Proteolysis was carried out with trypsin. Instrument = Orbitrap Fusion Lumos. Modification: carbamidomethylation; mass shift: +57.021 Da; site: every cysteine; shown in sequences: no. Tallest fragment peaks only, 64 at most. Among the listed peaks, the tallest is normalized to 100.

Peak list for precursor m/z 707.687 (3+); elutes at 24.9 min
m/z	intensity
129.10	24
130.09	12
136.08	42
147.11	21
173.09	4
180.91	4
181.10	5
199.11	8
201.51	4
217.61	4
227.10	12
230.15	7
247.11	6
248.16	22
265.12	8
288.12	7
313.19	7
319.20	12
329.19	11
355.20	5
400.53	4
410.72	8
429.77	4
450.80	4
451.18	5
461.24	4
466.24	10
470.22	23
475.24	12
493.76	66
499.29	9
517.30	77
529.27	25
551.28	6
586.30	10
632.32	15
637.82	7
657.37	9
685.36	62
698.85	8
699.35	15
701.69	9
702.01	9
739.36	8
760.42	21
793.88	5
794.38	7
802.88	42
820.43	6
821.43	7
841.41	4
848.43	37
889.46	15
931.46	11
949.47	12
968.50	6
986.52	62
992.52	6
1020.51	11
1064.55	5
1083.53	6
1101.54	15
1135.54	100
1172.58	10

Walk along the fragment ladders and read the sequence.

A precursor at m/z 707.687 with charge 3+ means a neutral mass of 2120.039 Da.

The y series is read from the C-terminus and starts from water plus a proton (19.018):
y1 147.11: +128.09 = K
y2 248.16: +101.05 = T
y3 319.20: +71.04 = A
y5 517.30: +198.10 = maybe P + T; order not shown
y6 632.32: +115.02 = D
y7 760.42: +128.10 = K
y8 889.46: +129.04 = E
y9 986.52: +97.06 = P
y10 1101.54: +115.02 = D
y11 1172.58: +71.04 = A
MH+ - last y ion: 948.47 = an open gap

b ladder (N-terminus first), start = proton (1.007):
b? 529.27: +528.26 = an open gap
b? 586.30: +57.03 = G
b? 685.36: +99.06 = V
b? 848.43: +163.07 = Y
b? 949.47: +101.04 = T
b? 1020.51: +71.04 = A
b? 1135.54: +115.03 = D

Partial sequence: <528.26>GVYTADPEKD<198.10>ATK.

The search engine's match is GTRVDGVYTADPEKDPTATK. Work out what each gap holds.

- GTRVD: calculated 528.266, observed 528.26
- PT: calculated 198.100, observed 198.10
Peptide mass: 2120.039 Da (calculated).

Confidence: confident
What each peak is:
mz,ion
129.10,y1-H2O
130.09,y1-NH3
136.08,Y immonium
147.11,y1
173.09,TA internal
181.10,PT-H2O internal
199.11,PT internal
227.10,PE internal
230.15,y2-H2O
247.11,YT-H2O internal
248.16,y2
265.12,YT internal
288.12,TAD internal
319.20,y3
355.20,PEK internal
466.24,b9-H2O²⁺
470.22,DPEK internal
475.24,b9²⁺
493.76,y9²⁺
499.29,y5-H2O
517.30,y5
529.27,b5
551.28,y10²⁺
586.30,b6
632.32,y6
657.37,a7
685.36,b7
701.69,precursor-H2O³⁺
702.01,precursor-NH3³⁺
760.42,y7
793.88,b15-H2O²⁺
794.38,b15-NH3²⁺
802.88,b15²⁺
820.43,a8
848.43,b8
889.46,y8
931.46,b9-H2O
949.47,b9
968.50,y9-H2O
986.52,y9
992.52,a10
1020.51,b10
1083.53,y10-H2O
1101.54,y10
1135.54,b11
1172.58,y11